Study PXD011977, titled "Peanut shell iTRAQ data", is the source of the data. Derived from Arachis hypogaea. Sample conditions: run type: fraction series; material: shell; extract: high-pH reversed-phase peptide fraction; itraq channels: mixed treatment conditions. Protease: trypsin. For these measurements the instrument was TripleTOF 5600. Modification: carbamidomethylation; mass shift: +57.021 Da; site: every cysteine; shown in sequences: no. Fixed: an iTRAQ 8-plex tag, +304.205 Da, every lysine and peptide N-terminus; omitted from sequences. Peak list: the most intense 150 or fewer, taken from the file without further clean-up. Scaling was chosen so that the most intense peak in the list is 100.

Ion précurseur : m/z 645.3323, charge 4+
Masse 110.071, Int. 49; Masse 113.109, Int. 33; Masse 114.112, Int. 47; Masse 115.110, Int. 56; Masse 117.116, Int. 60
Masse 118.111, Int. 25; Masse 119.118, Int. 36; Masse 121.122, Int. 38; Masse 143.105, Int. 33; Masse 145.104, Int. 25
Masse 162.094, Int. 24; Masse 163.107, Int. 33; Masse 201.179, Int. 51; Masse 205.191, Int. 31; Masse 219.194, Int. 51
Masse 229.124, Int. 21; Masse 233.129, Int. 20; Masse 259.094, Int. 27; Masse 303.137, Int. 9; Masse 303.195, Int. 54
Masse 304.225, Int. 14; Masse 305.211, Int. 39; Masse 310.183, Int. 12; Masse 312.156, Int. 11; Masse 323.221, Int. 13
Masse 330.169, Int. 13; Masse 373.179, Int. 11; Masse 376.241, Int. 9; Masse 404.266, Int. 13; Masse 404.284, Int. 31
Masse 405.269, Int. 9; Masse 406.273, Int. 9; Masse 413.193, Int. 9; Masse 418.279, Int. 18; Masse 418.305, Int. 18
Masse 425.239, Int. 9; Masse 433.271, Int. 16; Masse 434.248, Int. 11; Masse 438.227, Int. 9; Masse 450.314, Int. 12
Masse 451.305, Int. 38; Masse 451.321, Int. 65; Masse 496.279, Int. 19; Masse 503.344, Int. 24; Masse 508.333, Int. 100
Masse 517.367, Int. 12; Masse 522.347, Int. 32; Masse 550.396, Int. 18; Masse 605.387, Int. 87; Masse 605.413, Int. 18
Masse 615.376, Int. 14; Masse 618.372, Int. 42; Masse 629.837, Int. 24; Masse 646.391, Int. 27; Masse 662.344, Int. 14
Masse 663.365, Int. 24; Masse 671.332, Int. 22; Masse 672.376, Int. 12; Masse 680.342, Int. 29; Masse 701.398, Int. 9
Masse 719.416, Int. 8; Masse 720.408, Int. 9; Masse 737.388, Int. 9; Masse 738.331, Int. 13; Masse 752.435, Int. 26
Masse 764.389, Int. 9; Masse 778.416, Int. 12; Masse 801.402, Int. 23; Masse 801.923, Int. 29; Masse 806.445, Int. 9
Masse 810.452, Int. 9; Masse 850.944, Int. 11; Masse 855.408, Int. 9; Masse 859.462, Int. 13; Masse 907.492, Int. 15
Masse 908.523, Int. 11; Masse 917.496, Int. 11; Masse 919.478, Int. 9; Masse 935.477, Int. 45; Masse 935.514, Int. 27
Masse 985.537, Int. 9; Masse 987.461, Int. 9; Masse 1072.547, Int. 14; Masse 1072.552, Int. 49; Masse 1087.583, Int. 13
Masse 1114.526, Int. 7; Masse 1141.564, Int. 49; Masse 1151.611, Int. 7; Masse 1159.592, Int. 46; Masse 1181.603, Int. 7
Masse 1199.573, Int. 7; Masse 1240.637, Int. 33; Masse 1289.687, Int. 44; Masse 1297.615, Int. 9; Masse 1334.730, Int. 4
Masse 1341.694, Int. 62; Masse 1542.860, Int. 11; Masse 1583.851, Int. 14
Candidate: VVDTSEHSVTIEVTGDPGK, probability 99%
Mods: only the fixed ones
Elemental formula: C97[13C]14H184N28[15N]2O39
Monoisotopic mass: 2577.3747 Da
Explained intensity: 55%
Bonds covered: 16 of 18
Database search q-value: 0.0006
Precursor neutral mass: 2577.300 Da
Order not fixed by the main ion series: I11-E12, T14-G15
Peaks accounted for:
451.321 y1
508.333 y2
605.387 y3
303.195 y3^2+
720.408 y4
404.284 b1
503.344 b2
618.372 b3
719.416 b4
806.445 b5
935.514 b6
1072.552 b7
1159.592 b8
629.837 b9^2+
680.342 b10^2+
801.402 b12^2+
850.944 b13^2+
701.398 y11-18^2+
917.496 b6-18
1141.564 b8-18
1240.637 b9-18
1341.694 b10-18
671.332 b10-18^2+
1583.851 b12-18
907.492 a6
1289.687 parent^2+
110.071 imm(H)
305.211 tag ion
113.109 tag reporter
114.112 tag reporter
115.110 tag reporter
117.116 tag reporter
118.111 tag reporter
119.118 tag reporter
121.122 tag reporter